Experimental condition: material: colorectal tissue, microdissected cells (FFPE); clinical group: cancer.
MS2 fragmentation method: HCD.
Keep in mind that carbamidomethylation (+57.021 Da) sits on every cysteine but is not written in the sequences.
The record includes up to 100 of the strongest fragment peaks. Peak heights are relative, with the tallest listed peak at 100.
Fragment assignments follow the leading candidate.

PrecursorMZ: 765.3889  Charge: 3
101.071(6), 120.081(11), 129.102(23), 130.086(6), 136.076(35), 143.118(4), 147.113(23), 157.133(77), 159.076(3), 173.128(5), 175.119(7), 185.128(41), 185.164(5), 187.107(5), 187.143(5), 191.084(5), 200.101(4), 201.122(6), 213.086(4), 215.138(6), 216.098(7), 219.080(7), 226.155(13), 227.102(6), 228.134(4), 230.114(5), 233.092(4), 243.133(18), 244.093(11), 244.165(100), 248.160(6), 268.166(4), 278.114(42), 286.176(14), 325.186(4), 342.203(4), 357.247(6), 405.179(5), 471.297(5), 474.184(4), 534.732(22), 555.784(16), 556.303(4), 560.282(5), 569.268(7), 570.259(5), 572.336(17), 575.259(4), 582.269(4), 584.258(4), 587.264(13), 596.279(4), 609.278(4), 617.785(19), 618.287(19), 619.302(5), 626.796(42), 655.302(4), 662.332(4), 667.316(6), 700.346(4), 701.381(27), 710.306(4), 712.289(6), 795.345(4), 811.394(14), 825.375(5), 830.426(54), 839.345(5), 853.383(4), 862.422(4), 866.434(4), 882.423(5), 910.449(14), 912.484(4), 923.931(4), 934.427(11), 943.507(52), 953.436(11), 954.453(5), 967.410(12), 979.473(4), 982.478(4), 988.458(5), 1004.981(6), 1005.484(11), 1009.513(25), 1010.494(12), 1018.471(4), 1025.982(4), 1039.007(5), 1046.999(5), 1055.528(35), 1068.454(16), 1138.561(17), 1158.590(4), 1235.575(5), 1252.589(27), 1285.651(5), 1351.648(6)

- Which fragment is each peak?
  147.113 (y1 +K), 244.165 (y2 +P), 357.247 (y3 +I), 471.297 (y4 +N), 572.336 (y5 +T), 701.381 (y6 +E), 830.426 (y7 +E), 943.507 (y8 +L), 1285.651 (y11 +QDV), 1004.981 (y18^2), 1055.528 (y19^2 +T), 185.128 (b2 +AL), 286.176 (b3 +T), 1009.513 (b10), 1252.589 (b12 +QD), 626.796 (b12^2), 1351.648 (b13 +V), 1025.982 (b19^2), 129.102 (y1-H2O), 130.086 (y1-NH3), 226.155 (y2-H2O), 1046.999 (y19-NH3^2), 268.166 (b3-H2O), 325.186 (b4-H2O), 560.282 (b11-H2O^2), 1235.575 (b12-NH3), 617.785 (b12-H2O^2), 618.287 (b12-NH3^2), 667.316 (b13-H2O^2), 853.383 (b16-NH3^2), 157.133 (a2), 159.076 (internal-TG), 187.143 (internal-LT-CO), 215.138 (internal-LT), 216.098 (internal-TN), 228.134 (internal-NI), 230.114 (internal-TGA), 243.133 (internal-EL), 244.093 (internal-QD), 342.203 (internal-VLE), 474.184 (internal-EETN), 101.071 (immonium Q), 1005.484 (y18^2 isotope)

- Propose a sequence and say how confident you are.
  ALTGAESHELQDVLEETNIPK
Est. probability: 0.99

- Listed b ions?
  b2, b3, b10, b12, b13 and b19.

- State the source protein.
  Lon protease homolog, mitochondrial (LONP1, P36776), residues 337 to 357.

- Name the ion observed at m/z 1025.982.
  m/z 1025.982 is identified as b19^2, representing the first 19 residues (ALTGAESHELQDVLEETNI), charge 2+.

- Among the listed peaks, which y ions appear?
  y1, y2, y3, y4, y5, y6, y7, y8, y11, y18 and y19.